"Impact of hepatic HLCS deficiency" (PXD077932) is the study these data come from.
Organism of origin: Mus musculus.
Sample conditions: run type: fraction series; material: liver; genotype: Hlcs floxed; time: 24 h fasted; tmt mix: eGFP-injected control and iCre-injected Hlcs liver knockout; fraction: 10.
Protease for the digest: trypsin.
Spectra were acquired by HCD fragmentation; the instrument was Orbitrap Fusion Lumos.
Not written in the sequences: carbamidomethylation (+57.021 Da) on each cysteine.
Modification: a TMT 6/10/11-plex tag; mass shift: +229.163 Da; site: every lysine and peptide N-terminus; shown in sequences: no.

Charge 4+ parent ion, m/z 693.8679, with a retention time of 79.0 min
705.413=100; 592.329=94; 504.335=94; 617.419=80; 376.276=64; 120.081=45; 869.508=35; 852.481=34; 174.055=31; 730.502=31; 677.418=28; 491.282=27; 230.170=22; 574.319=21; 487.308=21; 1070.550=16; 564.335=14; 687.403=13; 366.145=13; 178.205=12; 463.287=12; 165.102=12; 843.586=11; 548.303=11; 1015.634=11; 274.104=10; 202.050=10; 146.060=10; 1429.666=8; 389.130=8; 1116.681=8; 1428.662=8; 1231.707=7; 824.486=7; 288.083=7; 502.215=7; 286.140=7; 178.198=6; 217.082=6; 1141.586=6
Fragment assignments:
mz,ion
120.081,imm(F)
217.082,internal-DT
230.170,whole tag
274.104,internal-DTG
286.140,internal-DGL
288.083,internal-DDG
366.145,internal-FW(diox)
376.276,y1
389.130,internal-DTGD
463.287,a3
487.308,y2-NH3
491.282,b3
504.335,y2
564.335,a4
574.319,b4-H2O
592.329,b4
617.419,y3
677.418,a5
687.403,b5-H2O
705.413,b5
730.502,y4
824.486,a6
843.586,y5
852.481,b6
1015.634,y7
1070.550,b7
1116.681,y8
1141.586,b8
1231.707,y9
1428.662,b11
1429.666,b11 iso1
Best hit: GGFTIFW(diox)ADDGLDTGDLLLQK
Probability correct: 0.90
Mods: dioxidation on W7
Molecular formula: C121[13C]8H196N26[15N]2O39
Explained intensity: 86%
From protein: Cytosolic 10-formyltetrahydrofolate dehydrogenase (Aldh1l1, Q8R0Y6)
Location: 130-150
Observed mass: 2771.442 Da